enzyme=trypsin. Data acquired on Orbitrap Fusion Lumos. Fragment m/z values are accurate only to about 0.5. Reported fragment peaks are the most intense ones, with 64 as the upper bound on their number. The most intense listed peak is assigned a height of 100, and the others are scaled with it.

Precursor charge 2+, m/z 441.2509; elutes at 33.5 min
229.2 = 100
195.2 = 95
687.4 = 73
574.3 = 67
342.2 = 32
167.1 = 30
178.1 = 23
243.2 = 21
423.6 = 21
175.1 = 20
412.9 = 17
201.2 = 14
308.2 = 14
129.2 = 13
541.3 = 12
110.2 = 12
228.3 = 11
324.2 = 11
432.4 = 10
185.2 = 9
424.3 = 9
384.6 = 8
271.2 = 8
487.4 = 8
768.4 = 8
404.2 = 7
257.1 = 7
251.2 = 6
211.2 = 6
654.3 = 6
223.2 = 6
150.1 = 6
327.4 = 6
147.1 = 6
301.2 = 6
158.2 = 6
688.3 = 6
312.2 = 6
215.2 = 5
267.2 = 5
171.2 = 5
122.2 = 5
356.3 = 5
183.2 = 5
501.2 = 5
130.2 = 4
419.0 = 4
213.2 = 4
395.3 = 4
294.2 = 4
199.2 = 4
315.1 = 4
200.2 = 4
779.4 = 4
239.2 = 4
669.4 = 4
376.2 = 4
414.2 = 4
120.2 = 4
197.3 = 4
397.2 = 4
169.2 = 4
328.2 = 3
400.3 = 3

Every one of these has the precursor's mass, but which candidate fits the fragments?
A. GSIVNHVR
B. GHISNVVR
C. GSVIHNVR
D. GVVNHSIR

GHISNVVR, labeled B. Totals of matched b and y ions: 3 for A, 8 for B, 2 for C and 3 for D.

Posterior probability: 99%
Peak identities: 175.1 (y1), 487.4 (y4), 574.3 (y5), 687.4 (y6), 412.9 (y7^2), 195.2 (b2), 308.2 (b3), 395.3 (b4), 158.2 (y1-NH3), 257.1 (y2-NH3), 356.3 (y3-NH3), 669.4 (y6-H2O), 167.1 (a2), 432.4 (precursor-H2O^2), 110.2 (imm. H), 688.3 (y6 isotope)